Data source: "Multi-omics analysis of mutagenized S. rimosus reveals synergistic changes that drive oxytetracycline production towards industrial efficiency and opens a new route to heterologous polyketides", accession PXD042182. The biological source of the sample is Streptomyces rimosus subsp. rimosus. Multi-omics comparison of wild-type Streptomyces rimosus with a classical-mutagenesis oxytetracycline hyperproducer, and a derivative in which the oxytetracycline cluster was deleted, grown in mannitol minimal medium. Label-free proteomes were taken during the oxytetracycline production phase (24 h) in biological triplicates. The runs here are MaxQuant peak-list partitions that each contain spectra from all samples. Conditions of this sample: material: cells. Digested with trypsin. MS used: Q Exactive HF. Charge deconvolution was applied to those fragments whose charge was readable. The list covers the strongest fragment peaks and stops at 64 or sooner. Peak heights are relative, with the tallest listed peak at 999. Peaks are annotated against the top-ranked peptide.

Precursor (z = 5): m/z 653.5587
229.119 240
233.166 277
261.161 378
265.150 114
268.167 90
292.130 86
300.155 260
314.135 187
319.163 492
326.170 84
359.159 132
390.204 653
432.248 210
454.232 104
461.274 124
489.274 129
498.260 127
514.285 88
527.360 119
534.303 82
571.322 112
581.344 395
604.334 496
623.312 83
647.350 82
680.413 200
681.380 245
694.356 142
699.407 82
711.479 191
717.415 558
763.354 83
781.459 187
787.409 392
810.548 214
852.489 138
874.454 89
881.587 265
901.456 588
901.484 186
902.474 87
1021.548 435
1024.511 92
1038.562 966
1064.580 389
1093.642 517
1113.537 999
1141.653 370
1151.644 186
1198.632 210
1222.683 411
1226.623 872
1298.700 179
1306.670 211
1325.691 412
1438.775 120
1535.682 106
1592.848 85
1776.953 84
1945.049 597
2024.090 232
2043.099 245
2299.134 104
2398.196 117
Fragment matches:
319.163 y3
432.248 y4
604.334 y6
717.415 y7
1141.653 y11
1776.953 y17
1945.049 y19
1021.548 y20++
681.380 y20+++
581.344 b6
680.413 b7
781.459 b8
852.489 b9
1038.562 b11
1151.644 b12
1222.683 b13
699.407 y7-H2O
514.285 y10-NH3++
2024.090 y20-H2O
268.167 internal PGL
300.155 internal ADI
326.170 internal PDL
359.159 internal TAAD
454.232 internal PAGVE
Peptide candidates:
- KQGPGLVTAADIAPPAGVEVHNPDLVLATLN(deam)GK (confidence 0.85)
Mass error: +0.3 ppm
Matched intensity: 42%
Bond coverage: 14 of 32
Stretches of unproven order: K1-L6, A10-D11, P15-A16, G17-N22, P23-V26, A28-T29, N31-K33